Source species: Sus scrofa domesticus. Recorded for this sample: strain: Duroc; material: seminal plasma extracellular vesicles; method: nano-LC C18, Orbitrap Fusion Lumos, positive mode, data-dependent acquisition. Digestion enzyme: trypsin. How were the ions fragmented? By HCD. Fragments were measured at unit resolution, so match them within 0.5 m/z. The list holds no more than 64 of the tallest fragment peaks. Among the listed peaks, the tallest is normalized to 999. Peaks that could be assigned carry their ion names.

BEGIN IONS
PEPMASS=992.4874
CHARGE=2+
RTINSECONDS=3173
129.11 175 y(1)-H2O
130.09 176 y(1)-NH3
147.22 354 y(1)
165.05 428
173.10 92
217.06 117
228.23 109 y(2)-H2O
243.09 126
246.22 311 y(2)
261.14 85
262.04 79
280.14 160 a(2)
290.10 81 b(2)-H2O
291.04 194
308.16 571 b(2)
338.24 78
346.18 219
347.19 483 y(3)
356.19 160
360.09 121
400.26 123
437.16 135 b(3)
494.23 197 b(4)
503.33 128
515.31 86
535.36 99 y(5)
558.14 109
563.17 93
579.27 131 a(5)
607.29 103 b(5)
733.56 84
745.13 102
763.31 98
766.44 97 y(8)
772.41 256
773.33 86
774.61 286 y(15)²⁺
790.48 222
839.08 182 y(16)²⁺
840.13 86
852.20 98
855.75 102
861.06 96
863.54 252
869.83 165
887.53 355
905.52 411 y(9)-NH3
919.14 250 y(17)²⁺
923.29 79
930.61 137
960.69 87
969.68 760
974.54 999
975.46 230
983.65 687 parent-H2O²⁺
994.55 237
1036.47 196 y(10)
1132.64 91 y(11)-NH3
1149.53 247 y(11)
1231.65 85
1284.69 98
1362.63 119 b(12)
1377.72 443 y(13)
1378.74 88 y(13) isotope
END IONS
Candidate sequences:
1) FC(+57.02)EGLS(+27.99)ILNRGSSGMTVK (confidence 0.85)
PTMs: carbamidomethylation on C2 and formylation on S6
Chemical formula: C83H138N24O28S2
Calculated monoisotopic mass: 1982.9554 Da
Precursor mass error: +2.5 ppm
Explained intensity: 47%
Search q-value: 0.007
Measured neutral mass: 1982.960 Da
Order not shown by the fragments: S6-I7, N9-R10, G11-S12, G14-M15